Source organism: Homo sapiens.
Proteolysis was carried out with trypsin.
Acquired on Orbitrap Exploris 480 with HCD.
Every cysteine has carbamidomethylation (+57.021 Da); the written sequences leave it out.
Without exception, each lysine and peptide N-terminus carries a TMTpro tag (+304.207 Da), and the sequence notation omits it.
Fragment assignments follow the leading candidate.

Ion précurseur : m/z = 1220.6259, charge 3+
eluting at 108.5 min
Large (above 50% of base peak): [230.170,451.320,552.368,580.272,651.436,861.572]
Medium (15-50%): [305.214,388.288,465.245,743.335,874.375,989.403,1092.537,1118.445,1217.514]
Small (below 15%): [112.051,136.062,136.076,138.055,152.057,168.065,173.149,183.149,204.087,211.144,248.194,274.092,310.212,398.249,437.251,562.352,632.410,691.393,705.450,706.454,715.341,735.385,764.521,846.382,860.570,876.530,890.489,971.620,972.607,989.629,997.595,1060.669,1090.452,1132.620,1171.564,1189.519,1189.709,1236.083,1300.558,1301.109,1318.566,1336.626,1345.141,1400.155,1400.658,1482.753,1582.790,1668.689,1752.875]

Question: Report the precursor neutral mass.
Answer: 3658.856 Da. Working: subtract the proton mass 1.00728 from the m/z, then multiply by 3.

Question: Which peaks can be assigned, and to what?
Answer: 451.320 y(1) +K | 552.368 y(2) +T | 651.436 y(3) +V | 764.521 y(4) +I | 861.572 y(5) +P | 989.629 y(6) +Q | 1060.669 y(7) +A | 1189.709 y(8) +E | 465.245 b(1) +C | 580.272 b(2) +D | 743.335 b(3) +Y | 874.375 b(4) +M | 989.403 b(5) +D | 1118.445 b(6) +E | 1217.514 b(7) +V | 1318.566 b(8) +T | 1171.564 b(14)++ | 1236.083 b(15)++ +E | 1400.155 b(18)++ +EAQ | 971.620 y(6)-H2O | 972.607 y(6)-NH3 | 1300.558 b(8)-H2O | 437.251 a(1) | 715.341 a(3) | 846.382 a(4) | 1090.452 a(6) | 1189.519 a(7) | 183.149 int(PI-CO) | 211.144 int(PI) | 310.212 int(PIV) | 562.352 int(EK) | 691.393 int(EKE) | 136.076 immonium Y | 305.214 tag ion | 1400.658 b(18)++ M+1

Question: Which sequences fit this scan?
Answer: CDYMDEVTYGELEKEEAQPIVTK
Confidence: 99%
Alternatives: none

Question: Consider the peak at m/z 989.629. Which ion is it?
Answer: mz=989.629; ion=y(6); description=the last 6 residues (QPIVTK), charge 1+